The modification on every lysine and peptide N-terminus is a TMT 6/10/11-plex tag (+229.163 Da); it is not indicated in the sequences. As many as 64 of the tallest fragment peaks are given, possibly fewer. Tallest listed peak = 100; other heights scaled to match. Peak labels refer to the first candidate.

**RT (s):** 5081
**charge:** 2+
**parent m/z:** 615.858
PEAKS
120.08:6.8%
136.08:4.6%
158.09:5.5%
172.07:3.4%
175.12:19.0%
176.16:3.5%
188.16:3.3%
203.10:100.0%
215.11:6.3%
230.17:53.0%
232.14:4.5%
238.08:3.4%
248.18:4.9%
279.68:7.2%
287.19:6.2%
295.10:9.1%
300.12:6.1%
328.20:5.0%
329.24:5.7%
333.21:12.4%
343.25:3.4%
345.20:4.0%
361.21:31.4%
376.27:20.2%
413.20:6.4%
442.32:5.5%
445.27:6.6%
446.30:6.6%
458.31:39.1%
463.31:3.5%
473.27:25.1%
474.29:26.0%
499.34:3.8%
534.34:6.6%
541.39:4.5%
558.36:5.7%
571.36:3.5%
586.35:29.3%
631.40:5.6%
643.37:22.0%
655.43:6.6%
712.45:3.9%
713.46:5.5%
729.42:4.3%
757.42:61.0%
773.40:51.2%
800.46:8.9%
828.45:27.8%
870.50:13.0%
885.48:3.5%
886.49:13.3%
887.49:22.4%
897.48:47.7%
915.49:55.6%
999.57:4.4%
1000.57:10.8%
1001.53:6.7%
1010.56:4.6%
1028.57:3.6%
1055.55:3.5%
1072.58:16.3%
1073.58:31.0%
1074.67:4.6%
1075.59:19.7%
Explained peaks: 175.12 is y1; 232.14 is y2; 458.31 is y4; 757.42 is y7; 870.50 is y8; 361.21 is b1; 474.29 is b2; 773.40 is b5; 886.49 is b6; 999.57 is b7; 158.09 is y1-NH3; 215.11 is y2-NH3; 328.20 is y3-NH3; 333.21 is a1; 446.30 is a2; 300.12 is int. PSD; 413.20 is int. LPSD; 230.17 is whole tag
Best candidate: MLPSDILGR, 99%
Modifications: only the fixed ones
Share of listed intensity explained: 38%
Backbone bonds with an ion: 6 of 8
Stretches of unproven order: P3-D5

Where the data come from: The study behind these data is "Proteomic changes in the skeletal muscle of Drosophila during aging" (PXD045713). Taxonomy: Drosophila melanogaster. Thoraces (50 per sample) homogenised in 8 M urea, LysC/trypsin digestion, TMT 10-plex labelling, pooled, basic pH reverse-phase fractionation, acidic pH C18 nanoLC-MS/MS on Orbitrap Fusion, data-dependent HCD. Conditions of this sample: run type: fraction series; strain: w1118; material: thorax (skeletal muscle), male; mixed conditions: age 1 week and 8 weeks; fraction: 4. Digestion enzyme: trypsin. The fragmentation method was HCD, and the measurements were made on Orbitrap Fusion.